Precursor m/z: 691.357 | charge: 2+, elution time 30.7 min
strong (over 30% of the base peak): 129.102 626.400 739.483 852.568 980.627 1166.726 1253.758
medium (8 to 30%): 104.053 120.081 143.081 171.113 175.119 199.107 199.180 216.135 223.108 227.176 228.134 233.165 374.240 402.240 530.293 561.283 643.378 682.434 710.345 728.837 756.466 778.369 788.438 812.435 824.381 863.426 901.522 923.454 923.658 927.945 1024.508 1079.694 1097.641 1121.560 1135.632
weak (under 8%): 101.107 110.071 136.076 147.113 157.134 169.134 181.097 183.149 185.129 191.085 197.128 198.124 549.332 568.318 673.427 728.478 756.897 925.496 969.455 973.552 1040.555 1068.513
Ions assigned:
- y1, 175.12
- y6, 710.35
- y8, 923.45
- y9, 1024.51
- y10, 1121.56
- y10++, 561.28
- a2, 233.17
- immonium F, 120.08
Rank 1: FLPTVNGFTETR (99%)
Modified residues: none; Elemental formula: C63H96N16O19; Calculated monoisotopic mass: 1380.7038 Da; Bonds covered: 5 of 11; Precursor neutral mass: 1380.699 Da; Stretches of unproven order: F1-L2, V5-N6, G7-T11
Likely interfering peptide: KSSVGALLPGIAIR, charge 2, m/z 691.43; its peaks: b2 216.14, b6 530.29, y6 626.40, b7 643.38, y7 739.48, b8 756.47, y8 852.57, y10 980.63, y11 1079.69, y12 1166.73, y13 1253.76

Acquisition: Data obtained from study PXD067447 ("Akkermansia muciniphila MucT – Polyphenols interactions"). Biological source: Akkermansia muciniphila ATCC BAA-835. Conditions of this sample: strain: MucT (ATCC BAA-835); material: cells; medium: basal medium; treatment: vehicle control; time: 12 h. Digest: trypsin. The measurements used Orbitrap Exploris 480 as the mass spectrometer and HCD for fragmentation.